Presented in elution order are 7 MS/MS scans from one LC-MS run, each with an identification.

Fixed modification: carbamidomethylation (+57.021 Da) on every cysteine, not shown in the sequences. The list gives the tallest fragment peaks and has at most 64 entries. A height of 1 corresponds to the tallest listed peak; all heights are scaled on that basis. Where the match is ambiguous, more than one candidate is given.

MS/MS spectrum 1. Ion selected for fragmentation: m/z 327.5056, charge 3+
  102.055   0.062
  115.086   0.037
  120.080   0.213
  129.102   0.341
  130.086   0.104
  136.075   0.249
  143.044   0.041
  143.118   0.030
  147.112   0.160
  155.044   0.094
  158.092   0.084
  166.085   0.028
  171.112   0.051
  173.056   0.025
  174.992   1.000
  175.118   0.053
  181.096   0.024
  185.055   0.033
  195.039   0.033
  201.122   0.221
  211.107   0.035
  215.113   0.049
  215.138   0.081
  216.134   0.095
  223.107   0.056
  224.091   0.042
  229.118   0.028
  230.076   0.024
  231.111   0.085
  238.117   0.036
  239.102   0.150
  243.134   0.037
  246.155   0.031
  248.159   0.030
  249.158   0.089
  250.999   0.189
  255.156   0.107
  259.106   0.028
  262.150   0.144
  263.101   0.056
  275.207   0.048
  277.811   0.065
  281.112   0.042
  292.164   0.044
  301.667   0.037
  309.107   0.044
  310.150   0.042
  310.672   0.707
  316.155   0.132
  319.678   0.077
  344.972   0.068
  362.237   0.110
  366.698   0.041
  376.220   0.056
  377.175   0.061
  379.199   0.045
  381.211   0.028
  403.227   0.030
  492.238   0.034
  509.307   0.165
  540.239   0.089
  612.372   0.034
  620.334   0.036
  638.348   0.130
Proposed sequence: NDLEFSKK
ID confidence: very strong, 99%
Other contenders: none close
Mods: none | Measured neutral mass: 979.495 Da
Identified fragments:
310.672  y5-H2O 2+
129.102  y1-H2O
120.080  Imm-F
509.307  y4
147.112  y1
638.348  y5
362.237  y3
255.156  y4 2+
130.086  y1-NH3
319.678  y5 2+
102.055  Imm-E
376.220  y6 2+
275.207  y2
620.334  y5-H2O
246.155  y4-H2O 2+
230.076  b2

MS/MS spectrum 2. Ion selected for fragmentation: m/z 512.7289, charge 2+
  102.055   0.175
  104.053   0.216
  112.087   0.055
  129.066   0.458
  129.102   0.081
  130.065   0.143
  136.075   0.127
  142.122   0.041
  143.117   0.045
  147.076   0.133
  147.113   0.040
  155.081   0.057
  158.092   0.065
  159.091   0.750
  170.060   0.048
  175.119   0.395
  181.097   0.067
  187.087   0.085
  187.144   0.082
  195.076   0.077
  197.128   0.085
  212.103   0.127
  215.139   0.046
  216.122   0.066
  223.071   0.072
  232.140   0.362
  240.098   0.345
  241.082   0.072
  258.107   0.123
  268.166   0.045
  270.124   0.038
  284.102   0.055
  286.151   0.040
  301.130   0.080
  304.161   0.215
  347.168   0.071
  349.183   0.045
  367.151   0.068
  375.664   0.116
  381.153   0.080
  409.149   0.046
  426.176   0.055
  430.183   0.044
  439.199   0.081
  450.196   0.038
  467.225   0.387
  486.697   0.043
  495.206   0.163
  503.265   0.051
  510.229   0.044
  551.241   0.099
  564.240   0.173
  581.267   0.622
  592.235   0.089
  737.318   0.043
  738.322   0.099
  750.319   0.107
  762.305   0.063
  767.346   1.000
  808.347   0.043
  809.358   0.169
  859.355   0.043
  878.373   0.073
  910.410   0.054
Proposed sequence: EQWNYER
ID confidence: very strong, 99%
Other contenders: none close
Mods: none | Measured neutral mass: 1023.443 Da
Identified fragments:
767.346  y5
159.091  Imm-W
581.267  y4
175.119  y1
467.225  y3
240.098  b2-H2O
304.161  y2
102.055  a1
564.240  y4-NH3
136.075  Imm-Y
258.107  b2
375.664  y5-NH3 2+
750.319  y5-NH3
439.199  y6-H2O 2+
301.130  int(WN)
878.373  y6-NH3
241.082  b2-NH3
158.092  y1-NH3
112.087  Imm-R-NH3
426.176  b3-H2O
286.151  y2-H2O
450.196  y3-NH3

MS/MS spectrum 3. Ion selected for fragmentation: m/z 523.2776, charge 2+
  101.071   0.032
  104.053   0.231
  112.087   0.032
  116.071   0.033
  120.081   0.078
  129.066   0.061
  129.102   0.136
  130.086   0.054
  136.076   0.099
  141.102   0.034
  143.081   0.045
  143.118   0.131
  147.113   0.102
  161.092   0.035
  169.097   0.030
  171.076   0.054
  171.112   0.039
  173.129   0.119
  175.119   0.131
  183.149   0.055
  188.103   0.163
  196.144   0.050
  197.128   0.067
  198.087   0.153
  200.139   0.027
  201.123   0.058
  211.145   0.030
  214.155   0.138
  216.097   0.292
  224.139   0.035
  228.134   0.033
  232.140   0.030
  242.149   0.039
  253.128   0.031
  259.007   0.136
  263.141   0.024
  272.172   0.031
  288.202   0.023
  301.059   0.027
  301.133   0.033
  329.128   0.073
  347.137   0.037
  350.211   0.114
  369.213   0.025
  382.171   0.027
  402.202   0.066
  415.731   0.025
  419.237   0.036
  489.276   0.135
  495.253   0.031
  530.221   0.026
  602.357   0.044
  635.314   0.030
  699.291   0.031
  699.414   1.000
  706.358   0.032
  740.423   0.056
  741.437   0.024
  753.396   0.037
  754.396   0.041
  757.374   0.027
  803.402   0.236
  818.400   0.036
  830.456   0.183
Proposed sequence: NTMPLSAVGR
ID confidence: very strong, 99%
Other contenders: none close
Mods: none | Measured neutral mass: 1044.541 Da
Identified fragments:
699.414  y7
216.097  b2
104.053  Imm-M
830.456  y8
188.103  a2
198.087  b2-H2O
489.276  y5
143.118  int(AV-CO)
175.119  y1
173.129  int(LS-CO)
350.211  y7 2+
329.128  b3-H2O
201.123  int(LS)
183.149  int(PL-CO)
602.357  y6
171.112  int(AV)
347.137  b3
228.134  int(AVG)
112.087  Imm-R-NH3
211.145  int(PL)
232.140  y2
415.731  y8 2+
369.213  int(PLSA)

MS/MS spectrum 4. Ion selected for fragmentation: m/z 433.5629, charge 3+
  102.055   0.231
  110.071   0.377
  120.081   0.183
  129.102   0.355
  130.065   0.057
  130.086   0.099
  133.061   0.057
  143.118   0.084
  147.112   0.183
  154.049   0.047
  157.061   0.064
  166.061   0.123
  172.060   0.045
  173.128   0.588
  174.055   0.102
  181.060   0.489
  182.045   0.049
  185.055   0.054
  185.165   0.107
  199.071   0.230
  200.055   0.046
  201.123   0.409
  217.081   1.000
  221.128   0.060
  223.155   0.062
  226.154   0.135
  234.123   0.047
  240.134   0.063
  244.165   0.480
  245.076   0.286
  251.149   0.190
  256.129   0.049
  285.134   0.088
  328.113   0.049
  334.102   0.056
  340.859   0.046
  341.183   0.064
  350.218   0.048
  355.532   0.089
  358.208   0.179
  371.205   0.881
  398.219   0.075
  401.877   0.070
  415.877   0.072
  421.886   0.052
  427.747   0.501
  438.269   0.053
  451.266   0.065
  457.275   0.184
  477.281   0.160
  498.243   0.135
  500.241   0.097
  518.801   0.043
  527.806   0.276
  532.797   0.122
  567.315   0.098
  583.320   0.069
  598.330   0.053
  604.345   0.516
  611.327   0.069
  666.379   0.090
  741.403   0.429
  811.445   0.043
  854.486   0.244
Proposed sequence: DETVIHFVNPK
ID confidence: very strong, 99%
Other contenders: none close
Mods: none | Measured neutral mass: 1297.667 Da
Identified fragments:
217.081  a2
371.205  y6 2+
173.128  int(TV-CO)
604.345  y5
427.747  y7 2+
244.165  y2
741.403  y6
201.123  int(TV)
110.071  Imm-H
129.102  y1-H2O
245.076  b2
527.806  y9 2+
854.486  y7
102.055  Imm-E
251.149  int(IH)
457.275  y4
120.081  Imm-F
147.112  y1
358.208  y3
477.281  y8 2+
498.243  int(HFVN)
226.154  y2-H2O
130.086  y1-NH3
285.134  int(HF)
398.219  int(IHF)
583.320  y10-H2O 2+
451.266  int(TVIH)
341.183  y3-NH3
223.155  int(IH-CO)
328.113  b3-H2O
350.218  int(VIH)
518.801  y9-H2O 2+

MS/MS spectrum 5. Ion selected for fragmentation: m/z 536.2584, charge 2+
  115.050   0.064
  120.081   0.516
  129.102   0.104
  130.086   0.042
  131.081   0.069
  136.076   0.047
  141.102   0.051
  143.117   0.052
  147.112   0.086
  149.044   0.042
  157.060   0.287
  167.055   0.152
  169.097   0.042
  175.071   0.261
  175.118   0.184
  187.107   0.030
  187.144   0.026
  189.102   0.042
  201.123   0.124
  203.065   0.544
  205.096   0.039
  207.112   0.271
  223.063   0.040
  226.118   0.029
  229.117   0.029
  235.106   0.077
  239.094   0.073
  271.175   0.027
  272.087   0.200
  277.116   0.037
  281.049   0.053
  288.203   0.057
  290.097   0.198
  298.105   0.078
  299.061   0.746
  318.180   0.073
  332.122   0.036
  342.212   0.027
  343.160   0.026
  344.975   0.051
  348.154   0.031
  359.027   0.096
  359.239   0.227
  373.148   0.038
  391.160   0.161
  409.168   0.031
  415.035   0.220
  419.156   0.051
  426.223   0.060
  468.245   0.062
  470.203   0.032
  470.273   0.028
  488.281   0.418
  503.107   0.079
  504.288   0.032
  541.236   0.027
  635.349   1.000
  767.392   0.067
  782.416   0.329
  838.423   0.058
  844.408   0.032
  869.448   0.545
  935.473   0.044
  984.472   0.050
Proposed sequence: SDSFFEALR
ID confidence: very strong, 99%
Other contenders: none close
Mods: none | Measured neutral mass: 1070.502 Da
Identified fragments:
635.349  y5
869.448  y7
203.065  b2
120.081  Imm-F
488.281  y4
782.416  y6
207.112  int(SF-CO)
175.071  a2
359.239  y3
272.087  b3-H2O
290.097  b3
175.118  y1
235.106  int(SF)
318.180  y5 2+
426.223  y7-H2O 2+
288.203  y2
419.156  b4-H2O
984.472  y8
277.116  int(FE)
348.154  int(FEA)
470.273  y4-H2O
271.175  y2-NH3
342.212  y3-NH3

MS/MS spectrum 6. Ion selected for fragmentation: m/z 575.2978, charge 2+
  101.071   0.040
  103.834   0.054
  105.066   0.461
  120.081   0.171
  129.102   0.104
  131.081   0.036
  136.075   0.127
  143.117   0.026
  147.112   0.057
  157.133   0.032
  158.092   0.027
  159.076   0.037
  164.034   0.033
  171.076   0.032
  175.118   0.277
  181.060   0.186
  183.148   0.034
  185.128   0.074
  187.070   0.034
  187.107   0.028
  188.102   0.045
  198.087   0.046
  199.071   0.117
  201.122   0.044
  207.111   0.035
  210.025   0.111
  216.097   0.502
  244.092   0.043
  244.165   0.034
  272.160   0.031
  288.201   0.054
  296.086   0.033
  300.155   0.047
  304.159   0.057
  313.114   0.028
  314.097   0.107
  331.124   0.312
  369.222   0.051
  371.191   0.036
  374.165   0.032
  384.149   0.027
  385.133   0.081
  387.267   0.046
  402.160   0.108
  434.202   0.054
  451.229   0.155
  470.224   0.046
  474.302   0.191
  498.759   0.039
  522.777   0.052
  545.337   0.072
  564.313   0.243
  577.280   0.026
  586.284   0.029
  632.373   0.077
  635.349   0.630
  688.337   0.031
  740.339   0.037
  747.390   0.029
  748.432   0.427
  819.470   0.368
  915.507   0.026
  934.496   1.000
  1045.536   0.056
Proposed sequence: SQDALALFER
ID confidence: very strong, 99%
Other contenders: none close
Mods: none | Measured neutral mass: 1148.581 Da
Identified fragments:
934.496  y8
635.349  y5
216.097  b2
748.432  y6
819.470  y7
331.124  b3
175.118  y1
564.313  y4
120.081  Imm-F
451.229  y3
199.071  b2-NH3
402.160  b4
314.097  b3-NH3
385.133  b4-NH3
185.128  int(AL)
304.159  y2
1045.536  y9-NH3
434.202  y3-NH3
522.777  y9-H2O 2+
300.155  int(DAL)
198.087  b2-H2O
188.102  a2
244.092  int(QD)
101.071  Imm-Q
159.076  int(DA-CO)
371.191  int(DALA)
187.070  int(DA)
157.133  int(AL-CO)
374.165  a4
586.284  b6
313.114  b3-H2O
158.092  y1-NH3
384.149  b4-H2O

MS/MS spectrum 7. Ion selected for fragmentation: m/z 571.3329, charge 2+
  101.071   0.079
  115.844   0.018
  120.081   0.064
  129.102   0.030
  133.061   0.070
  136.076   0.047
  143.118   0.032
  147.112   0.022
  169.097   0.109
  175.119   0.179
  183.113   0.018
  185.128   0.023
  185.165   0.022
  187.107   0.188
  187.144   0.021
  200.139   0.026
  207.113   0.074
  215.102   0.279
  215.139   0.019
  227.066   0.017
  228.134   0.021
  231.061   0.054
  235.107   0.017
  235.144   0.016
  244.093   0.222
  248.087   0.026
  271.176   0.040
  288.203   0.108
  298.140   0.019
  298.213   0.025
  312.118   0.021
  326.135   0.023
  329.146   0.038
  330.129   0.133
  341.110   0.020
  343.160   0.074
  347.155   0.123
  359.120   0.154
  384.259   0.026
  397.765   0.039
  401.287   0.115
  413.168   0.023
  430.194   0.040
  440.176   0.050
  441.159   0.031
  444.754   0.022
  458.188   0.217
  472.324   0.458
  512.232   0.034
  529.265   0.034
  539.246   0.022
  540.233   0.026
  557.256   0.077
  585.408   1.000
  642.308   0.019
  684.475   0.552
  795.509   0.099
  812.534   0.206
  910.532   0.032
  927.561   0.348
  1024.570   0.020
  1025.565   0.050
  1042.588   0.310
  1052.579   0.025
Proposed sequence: VDDQVIALLR
ID confidence: very strong, 99%
Other contenders: none close
Mods: none | Measured neutral mass: 1140.651 Da
Identified fragments:
585.408  y5
684.475  y6
472.324  y4
927.561  y8
1042.588  y9
215.102  b2
244.093  int(DQ)
458.188  b4
812.534  y7
187.107  a2
175.119  y1
359.120  int(DDQ)
330.129  b3
401.287  y3
288.203  y2
795.509  y7-NH3
101.071  Imm-Q
557.256  b5
343.160  int(DQV)
231.061  int(DD)
440.176  b4-H2O
1025.565  y9-NH3
430.194  a4
271.176  y2-NH3
910.532  y8-NH3
441.159  b4-NH3
384.259  y3-NH3
200.139  int(QV-CO)
540.233  b5-NH3
298.213  int(IAL)
185.128  int(IA)
539.246  b5-H2O
312.118  b3-H2O
228.134  int(QV)
1024.570  y9-H2O

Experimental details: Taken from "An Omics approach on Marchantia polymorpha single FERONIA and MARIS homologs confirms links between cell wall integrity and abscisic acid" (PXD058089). In terms of species, the sample is from Marchantia polymorpha. Proteolysis: trypsin. Acquisition: HCD on Q Exactive Plus.